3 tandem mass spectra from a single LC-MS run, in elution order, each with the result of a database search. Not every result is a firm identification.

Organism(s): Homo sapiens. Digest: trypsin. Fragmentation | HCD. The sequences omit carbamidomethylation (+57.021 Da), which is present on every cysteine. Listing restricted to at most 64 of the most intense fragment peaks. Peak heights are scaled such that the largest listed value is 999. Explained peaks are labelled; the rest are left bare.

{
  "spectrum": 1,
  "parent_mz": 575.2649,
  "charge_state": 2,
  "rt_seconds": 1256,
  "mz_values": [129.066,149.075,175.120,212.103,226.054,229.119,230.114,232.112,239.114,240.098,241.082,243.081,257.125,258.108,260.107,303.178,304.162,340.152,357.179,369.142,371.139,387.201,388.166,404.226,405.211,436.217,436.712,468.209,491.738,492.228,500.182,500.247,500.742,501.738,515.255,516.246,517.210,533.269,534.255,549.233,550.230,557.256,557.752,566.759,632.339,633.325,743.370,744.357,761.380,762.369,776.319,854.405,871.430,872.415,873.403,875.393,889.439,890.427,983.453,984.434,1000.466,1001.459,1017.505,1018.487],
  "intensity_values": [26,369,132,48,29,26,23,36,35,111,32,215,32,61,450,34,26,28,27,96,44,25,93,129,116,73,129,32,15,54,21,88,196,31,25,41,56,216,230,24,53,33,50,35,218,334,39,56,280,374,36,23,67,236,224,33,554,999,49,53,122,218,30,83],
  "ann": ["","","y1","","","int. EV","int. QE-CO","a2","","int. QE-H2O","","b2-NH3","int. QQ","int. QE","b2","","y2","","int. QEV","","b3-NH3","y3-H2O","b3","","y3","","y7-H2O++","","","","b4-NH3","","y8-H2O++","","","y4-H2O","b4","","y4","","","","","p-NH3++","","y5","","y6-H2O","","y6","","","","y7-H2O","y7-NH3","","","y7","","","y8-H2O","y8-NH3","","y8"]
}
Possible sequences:
#1 MQQEVETQ(+0.98)R | 80%
#2 MQQEVETQR with an M+1 precursor | 15%

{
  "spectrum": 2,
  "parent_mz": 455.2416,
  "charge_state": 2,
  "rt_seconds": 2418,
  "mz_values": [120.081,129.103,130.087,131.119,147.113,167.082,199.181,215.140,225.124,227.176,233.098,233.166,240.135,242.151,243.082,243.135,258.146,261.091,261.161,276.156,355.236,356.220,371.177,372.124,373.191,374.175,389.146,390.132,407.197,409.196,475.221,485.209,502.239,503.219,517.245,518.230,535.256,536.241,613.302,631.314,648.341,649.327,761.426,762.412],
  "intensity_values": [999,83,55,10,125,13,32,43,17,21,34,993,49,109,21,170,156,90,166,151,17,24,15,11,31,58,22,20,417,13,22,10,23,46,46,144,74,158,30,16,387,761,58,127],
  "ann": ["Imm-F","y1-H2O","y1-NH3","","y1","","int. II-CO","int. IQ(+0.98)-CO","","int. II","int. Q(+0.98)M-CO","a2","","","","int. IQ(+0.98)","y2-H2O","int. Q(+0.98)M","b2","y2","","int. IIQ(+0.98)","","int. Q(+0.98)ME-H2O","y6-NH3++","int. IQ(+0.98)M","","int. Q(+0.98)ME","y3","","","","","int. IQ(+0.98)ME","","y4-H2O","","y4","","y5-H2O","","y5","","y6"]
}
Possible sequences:
#1 FIIQ(+0.98)MEK | 85%
#2 FIIQMEK with an M+1 precursor | 10%
Formula: C42H68N8O12S | Calculated monoisotopic mass: 908.4677 Da

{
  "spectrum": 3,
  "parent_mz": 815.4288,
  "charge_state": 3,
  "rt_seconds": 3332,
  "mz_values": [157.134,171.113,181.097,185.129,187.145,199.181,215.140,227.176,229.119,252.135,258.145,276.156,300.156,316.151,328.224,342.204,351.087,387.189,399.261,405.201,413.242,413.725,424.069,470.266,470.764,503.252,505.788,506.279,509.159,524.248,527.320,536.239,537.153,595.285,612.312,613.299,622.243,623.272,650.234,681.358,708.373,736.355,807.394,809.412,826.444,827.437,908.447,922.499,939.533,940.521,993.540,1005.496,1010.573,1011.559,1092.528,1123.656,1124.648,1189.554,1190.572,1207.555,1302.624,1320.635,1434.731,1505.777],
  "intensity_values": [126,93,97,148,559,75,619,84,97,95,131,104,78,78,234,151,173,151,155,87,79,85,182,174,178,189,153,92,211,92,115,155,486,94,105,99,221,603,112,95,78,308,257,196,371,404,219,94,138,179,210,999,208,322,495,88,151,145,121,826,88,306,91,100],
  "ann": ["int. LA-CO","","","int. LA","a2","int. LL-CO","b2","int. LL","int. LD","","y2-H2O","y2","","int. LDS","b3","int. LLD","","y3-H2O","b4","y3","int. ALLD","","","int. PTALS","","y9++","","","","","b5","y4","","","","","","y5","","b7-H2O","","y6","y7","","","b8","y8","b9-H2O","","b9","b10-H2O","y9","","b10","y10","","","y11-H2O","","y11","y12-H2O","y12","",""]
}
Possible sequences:
#1 TLLAQGN(+0.98)QIALLDSPTALSMEEK | 40%
#2 TLLAQGNQIALLDSPTALSMEEK with an M+1 precursor | 35%
#3 TLLAQGNQ(+0.98)IALLDSPTALSMEEK | 25%